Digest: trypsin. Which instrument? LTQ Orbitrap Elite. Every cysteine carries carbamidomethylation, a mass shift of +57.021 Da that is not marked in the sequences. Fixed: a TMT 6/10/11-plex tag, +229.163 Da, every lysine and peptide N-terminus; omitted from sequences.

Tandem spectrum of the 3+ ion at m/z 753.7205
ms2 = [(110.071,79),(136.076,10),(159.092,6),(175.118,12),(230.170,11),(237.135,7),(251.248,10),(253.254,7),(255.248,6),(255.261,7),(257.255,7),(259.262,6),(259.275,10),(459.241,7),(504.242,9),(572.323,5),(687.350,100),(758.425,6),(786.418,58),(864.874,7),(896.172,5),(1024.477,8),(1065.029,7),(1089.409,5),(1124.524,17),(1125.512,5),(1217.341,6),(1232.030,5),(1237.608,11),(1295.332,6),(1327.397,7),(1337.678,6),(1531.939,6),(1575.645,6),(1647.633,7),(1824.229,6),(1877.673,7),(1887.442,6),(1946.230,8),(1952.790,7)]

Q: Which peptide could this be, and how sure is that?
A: DNLDVHVLTLYQDEAER 0.99

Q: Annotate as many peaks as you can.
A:
H immonium: 110.07
Y immonium: 136.08
y1: 175.12
intact tag: 230.17
internal VH: 237.14
b2: 459.24
y4: 504.24
b3: 572.32
b4: 687.35
a5: 758.43
b5: 786.42
y9: 1124.52
y10: 1237.61

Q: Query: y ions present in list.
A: y1, y4, y9 and y10.